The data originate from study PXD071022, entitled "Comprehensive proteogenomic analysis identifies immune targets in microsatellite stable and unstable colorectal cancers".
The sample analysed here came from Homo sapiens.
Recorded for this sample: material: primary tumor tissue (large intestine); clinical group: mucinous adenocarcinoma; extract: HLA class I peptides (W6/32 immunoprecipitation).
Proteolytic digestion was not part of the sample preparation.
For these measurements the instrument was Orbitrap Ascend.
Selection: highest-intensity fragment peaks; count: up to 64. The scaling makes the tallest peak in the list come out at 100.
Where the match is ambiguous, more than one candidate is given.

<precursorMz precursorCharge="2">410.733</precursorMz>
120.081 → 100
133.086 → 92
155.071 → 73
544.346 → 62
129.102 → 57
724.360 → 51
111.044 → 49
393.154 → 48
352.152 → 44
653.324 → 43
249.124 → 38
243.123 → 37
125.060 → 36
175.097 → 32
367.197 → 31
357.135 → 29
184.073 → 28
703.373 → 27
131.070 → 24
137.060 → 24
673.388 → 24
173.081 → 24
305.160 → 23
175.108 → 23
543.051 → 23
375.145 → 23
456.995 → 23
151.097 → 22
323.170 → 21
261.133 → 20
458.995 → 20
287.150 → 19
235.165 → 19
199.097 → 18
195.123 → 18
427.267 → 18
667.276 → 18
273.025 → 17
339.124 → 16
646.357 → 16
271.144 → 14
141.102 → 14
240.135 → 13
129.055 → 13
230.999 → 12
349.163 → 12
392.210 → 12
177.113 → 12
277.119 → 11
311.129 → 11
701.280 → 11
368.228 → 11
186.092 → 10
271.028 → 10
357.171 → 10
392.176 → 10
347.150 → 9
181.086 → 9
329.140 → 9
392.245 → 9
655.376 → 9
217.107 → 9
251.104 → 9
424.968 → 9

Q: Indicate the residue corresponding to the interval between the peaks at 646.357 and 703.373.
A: Subtraction gives 57.016, which matches the residue mass of glycine (G) (57.021).

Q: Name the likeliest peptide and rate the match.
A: FEKVAAGV (confidence 95%)

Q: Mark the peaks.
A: 120.081 -> F immonium, 175.108 -> y2, 249.124 -> a2, 277.119 -> b2, 544.346 -> y6, 646.357 -> b6, 655.376 -> y7-H2O, 673.388 -> y7, 703.373 -> b7